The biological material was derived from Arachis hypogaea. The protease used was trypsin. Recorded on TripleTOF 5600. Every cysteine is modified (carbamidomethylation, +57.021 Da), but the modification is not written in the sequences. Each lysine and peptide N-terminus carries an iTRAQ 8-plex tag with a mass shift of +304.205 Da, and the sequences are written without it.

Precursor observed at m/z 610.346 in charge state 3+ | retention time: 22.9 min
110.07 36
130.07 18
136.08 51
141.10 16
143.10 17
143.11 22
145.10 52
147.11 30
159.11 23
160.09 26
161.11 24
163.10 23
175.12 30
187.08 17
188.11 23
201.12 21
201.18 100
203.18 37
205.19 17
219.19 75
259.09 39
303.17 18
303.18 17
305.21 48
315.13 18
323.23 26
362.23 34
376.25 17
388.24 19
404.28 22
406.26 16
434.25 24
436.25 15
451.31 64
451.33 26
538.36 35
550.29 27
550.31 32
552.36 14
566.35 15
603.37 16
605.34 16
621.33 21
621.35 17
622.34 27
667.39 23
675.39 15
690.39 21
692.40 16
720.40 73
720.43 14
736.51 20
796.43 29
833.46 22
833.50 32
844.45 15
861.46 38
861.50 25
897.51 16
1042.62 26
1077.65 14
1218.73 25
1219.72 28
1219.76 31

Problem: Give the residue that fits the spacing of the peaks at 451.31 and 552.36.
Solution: That is a gap of 101.05, so it matches threonine (T) (residue mass 101.05).

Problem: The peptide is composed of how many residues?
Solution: It contains 11 residues.

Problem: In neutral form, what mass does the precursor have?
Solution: It comes to 1828.016 Da, via (m/z − 1.00728) × 3.

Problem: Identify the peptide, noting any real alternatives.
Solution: MNAVLVTEDTK (99%)

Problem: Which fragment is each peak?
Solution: {"451.31": "y(1) +K", "552.36": "y(2) +T", "667.39": "y(3) +D", "796.43": "y(4) +E", "436.25": "b(1) +M", "550.29": "b(2) +N", "621.33": "b(3) +A", "720.40": "b(4) +V", "833.50": "b(5) +L", "692.40": "a(4)", "305.21": "intact tag"}

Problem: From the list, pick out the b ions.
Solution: b1, b2, b3, b4 and b5.

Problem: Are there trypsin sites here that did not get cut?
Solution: None.

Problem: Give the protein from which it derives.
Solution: Glycosyltransferase (Ahy_A02g009745, A0A445EHW0), residues 398 to 408 (shared; other genes: 1).